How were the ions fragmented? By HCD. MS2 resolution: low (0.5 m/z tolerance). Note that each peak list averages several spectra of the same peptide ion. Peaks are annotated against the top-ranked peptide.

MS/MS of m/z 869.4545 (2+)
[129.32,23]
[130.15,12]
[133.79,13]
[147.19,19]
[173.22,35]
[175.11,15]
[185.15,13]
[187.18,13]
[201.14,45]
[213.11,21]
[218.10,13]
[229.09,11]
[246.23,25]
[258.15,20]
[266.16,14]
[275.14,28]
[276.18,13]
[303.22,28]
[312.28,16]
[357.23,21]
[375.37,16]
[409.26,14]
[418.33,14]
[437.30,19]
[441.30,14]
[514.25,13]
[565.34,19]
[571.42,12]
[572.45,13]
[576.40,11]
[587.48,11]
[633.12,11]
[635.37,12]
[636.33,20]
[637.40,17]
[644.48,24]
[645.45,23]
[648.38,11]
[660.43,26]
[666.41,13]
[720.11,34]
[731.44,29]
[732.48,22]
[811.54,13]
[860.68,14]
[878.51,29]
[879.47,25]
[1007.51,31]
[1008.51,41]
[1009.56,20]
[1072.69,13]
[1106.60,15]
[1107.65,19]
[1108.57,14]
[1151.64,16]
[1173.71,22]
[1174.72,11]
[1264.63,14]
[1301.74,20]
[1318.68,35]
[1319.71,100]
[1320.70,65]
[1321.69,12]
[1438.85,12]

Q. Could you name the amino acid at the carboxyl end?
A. Lysine, written K.

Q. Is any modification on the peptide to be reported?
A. None.

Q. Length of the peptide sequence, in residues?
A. 15 residues.

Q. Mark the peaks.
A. y1 = 147.19, b2 = 187.18, y2 = 246.23, y3-H2O = 357.23, y3 = 375.37, a4 = 409.26, b4 = 437.30, b5 = 565.34, y5 = 587.48, b6-H2O = 648.38, b6 = 666.41, y12++ = 720.11, precursor-H2O++ = 860.68, y9 = 1072.69, b10 = 1151.64, y10 = 1173.71, y10 M+1 = 1174.72, b11 = 1264.63, y11 = 1301.74, y12 = 1438.85

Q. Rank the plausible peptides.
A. GEIHQTLEQDLVEVK (prob. 0.99)

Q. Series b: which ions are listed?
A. b2, b4, b5, b6, b10 and b11.